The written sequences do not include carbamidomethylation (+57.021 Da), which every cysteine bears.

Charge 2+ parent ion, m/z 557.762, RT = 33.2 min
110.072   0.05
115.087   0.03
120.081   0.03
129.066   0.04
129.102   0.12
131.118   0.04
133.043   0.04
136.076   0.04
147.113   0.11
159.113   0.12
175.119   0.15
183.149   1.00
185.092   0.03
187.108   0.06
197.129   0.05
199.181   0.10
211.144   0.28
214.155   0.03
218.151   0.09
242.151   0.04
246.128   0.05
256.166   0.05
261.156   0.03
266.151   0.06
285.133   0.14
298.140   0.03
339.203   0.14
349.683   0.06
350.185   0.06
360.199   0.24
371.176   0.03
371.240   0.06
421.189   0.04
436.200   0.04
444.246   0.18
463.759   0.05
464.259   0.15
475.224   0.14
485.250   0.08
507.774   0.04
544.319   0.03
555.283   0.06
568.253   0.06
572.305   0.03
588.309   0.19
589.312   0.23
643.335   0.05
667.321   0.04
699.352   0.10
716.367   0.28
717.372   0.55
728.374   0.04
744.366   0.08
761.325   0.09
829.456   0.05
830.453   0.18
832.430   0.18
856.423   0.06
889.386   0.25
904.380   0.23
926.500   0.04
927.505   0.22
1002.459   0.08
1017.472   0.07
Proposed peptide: PICGDQPEAK
Match confidence: very strong, 99%
Theoretical neutral mass: 1113.5125 Da
Explained intensity: 31%
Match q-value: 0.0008
Protein match: Metalloreductase STEAP3 (STEAP3, Q658P3)
Organism: Homo sapiens
Precursor neutral mass: 1113.509 Da
Annotated peaks:
- y1, 147.113
- y2, 218.151
- y4, 444.246
- y5, 572.305
- y8, 904.380
- y9, 1017.472
- b2, 211.144
- b3, 371.176
- y1-H2O, 129.102
- y5-NH3, 555.283
- a2, 183.149
- int PEA, 298.140
- imm C(cam), 133.043

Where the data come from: This one is from Homo sapiens. The sample: strain: ARPE-19; material: late endosomes; genotype: wild type. Enzyme used for proteolysis: trypsin. These spectra were measured on Q Exactive HF.